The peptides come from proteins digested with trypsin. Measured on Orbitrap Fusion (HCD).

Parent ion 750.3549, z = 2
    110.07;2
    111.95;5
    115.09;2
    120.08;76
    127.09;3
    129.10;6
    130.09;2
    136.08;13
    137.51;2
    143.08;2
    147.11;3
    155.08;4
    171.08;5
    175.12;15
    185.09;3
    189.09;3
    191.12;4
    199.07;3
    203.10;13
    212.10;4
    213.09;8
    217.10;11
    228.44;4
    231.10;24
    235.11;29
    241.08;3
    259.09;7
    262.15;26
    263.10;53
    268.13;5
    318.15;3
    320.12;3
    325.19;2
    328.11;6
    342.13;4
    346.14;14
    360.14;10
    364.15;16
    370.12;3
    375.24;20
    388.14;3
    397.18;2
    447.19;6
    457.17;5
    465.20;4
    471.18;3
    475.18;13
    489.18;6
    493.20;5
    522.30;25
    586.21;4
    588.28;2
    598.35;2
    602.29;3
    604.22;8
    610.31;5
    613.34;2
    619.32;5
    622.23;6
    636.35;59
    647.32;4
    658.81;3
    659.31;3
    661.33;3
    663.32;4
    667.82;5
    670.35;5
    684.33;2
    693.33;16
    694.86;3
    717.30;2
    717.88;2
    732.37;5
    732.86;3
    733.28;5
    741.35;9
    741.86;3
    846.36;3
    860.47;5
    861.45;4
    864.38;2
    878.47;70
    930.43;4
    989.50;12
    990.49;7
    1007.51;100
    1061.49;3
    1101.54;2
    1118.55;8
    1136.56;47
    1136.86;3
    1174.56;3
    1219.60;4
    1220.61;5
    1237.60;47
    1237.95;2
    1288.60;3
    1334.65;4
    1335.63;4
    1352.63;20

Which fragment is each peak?
y1 +R at 175.12, y2 +S at 262.15, y3 +L at 375.24, y4 +F at 522.30, y5 +N at 636.35, y7 +EL at 878.47, y8 +E at 1007.51, y9 +E at 1136.56, y10 +T at 1237.60, y11 +D at 1352.63, b2 +FD at 263.10, b3 +T at 364.15, b4 +E at 493.20, y7-H2O at 860.47, y7-NH3 at 861.45, y8-H2O at 989.50, y8-NH3 at 990.49, y9-H2O at 1118.55, y10-H2O at 1219.60, y10-H2O++ at 610.31, b3-H2O at 346.14, b4-H2O at 475.18, b7-H2O at 846.36, a2 at 235.11, a4 at 465.20, parent-H2O++ at 741.35, internal-TE-CO at 203.10, internal-TE-H2O at 213.09, internal-TE at 231.10, internal-EE-H2O at 241.08, internal-EE at 259.09, internal-TEE at 360.14, internal-EEE-H2O at 370.12, internal-EEE at 388.14, internal-TEEE at 489.18, imm F at 120.08, y10-H2O 13C at 1220.61

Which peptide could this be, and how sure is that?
{"FDTEEELNFLSR": "99%"}

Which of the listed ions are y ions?
y1, y2, y3, y4, y5, y7, y8, y9, y10 and y11.

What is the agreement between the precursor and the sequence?
Since the calculated m/z is 750.3543, the error works out to +0.8 ppm.